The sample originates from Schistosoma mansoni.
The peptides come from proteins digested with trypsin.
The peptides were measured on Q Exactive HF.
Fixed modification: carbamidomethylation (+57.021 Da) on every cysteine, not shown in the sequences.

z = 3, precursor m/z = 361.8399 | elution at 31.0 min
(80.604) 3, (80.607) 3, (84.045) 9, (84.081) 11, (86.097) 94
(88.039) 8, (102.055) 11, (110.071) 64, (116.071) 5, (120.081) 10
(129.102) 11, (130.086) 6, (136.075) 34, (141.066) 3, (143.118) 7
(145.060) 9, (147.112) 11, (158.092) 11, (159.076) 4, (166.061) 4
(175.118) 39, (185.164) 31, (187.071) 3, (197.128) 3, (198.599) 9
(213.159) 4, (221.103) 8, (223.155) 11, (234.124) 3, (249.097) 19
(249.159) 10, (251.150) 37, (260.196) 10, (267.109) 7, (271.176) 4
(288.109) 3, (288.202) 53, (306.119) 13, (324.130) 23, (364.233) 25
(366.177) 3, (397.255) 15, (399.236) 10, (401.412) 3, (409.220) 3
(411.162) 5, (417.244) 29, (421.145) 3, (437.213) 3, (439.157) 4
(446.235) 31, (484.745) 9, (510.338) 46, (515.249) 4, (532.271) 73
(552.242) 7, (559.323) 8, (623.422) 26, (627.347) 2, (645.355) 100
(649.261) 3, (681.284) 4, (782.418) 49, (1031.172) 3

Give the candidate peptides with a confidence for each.
1) N(+0.98)GEHLDEIR | very likely

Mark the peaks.
645.355 y5
86.097 imm(L/I)
532.271 y4
110.071 imm(H)
288.202 y2
782.418 y6
175.118 y1
251.150 int(HL)
417.244 y3
324.130 int(GEH)
249.097 int(EH-H2O)
306.119 int(GEH-H2O)
223.155 int(HL-CO)
102.055 imm(E)
158.092 y1-NH3
399.236 y3-H2O
145.060 a2
84.045 imm(E-H2O)
484.745 y8 2+
88.039 a1
552.242 b5
267.109 int(EH)
411.162 a4
439.157 b4
271.176 y2-NH3
159.076 int(GE-CO)
515.249 y4-NH3
649.261 b6-H2O
437.213 int(GEHL)
366.177 int(HLD)
421.145 b4-H2O
187.071 int(GE)
627.347 y5-H2O

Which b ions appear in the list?
b4 and b5.

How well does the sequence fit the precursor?
Theoretical m/z = 361.8404, thus error = -1.3 ppm.